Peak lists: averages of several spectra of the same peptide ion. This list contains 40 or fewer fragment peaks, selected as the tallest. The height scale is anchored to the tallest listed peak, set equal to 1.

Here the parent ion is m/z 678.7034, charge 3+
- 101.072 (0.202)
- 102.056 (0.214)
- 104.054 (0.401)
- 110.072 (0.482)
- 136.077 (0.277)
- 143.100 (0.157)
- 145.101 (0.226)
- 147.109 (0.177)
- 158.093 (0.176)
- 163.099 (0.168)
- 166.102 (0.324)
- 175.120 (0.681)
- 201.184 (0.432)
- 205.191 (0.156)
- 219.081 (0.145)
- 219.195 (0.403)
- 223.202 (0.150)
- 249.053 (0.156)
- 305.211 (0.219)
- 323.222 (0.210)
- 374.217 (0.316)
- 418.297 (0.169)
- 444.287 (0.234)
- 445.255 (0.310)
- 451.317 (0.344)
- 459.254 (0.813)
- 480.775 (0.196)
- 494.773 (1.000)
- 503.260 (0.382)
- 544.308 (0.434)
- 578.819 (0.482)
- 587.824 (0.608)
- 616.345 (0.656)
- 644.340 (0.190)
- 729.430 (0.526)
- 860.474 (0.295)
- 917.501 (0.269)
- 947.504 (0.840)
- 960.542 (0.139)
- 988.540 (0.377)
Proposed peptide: (itraq8)-RPETEAVSMLLEQAR
ID confidence: very high, 99%
Formula: C79[13C]7H148N25[15N]O28S; Share of listed intensity explained: 69%; Protein: Bifunctional protein PutA (putA, P09546); Taxon: Escherichia coli
Assigned peaks: 101.072: immonium Q, 102.056: immonium E, 104.054: immonium M, 158.093: y1-NH3, 175.120: y1, 219.081: int SM, 305.211: cleaved tag, 374.217: y3, 445.255: int SMLL, 459.254: b5^2+, 494.773: b6^2+, 503.260: y4, 544.308: b7^2+, 578.819: b8-H2O^2+, 587.824: b8^2+, 616.345: y5, 644.340: b9-H2O^2+, 729.430: y6, 860.474: y7, 917.501: b5, 947.504: y8, 960.542: a6, 988.540: b6

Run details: Organism: Escherichia coli. Fragmentation by HCD.